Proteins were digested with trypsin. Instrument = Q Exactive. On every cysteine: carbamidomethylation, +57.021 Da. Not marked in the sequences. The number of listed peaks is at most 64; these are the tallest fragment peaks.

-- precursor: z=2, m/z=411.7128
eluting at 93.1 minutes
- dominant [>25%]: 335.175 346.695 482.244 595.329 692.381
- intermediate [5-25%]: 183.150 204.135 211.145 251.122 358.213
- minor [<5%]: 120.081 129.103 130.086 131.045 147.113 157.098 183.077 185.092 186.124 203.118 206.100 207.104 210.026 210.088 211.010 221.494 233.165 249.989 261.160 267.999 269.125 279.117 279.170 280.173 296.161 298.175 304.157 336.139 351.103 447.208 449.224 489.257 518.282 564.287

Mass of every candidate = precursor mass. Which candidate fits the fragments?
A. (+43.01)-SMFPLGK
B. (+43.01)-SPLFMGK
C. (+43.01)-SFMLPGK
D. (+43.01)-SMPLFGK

B ((+43.01)-SPLFMGK). Number of matched b and y ions: 5 for A, 8 for B, 5 for C and 5 for D.

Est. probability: 0.90
Annotated peaks: 120.081 imm(F) | 129.103 y1-H2O | 130.086 y1-NH3 | 131.045 b1 | 147.113 y1 | 183.150 internal PL-CO | 186.124 y2-H2O | 204.135 y2 | 210.088 b2-H2O | 211.145 internal PL | 233.165 internal LF-CO | 251.122 internal FM-CO | 261.160 internal LF | 279.117 internal FM | 335.175 y3 | 336.139 internal FMG | 346.695 y6(2+) | 358.213 internal PLF | 449.224 internal LFMG | 482.244 y4 | 489.257 internal PLFM | 595.329 y5 | 692.381 y6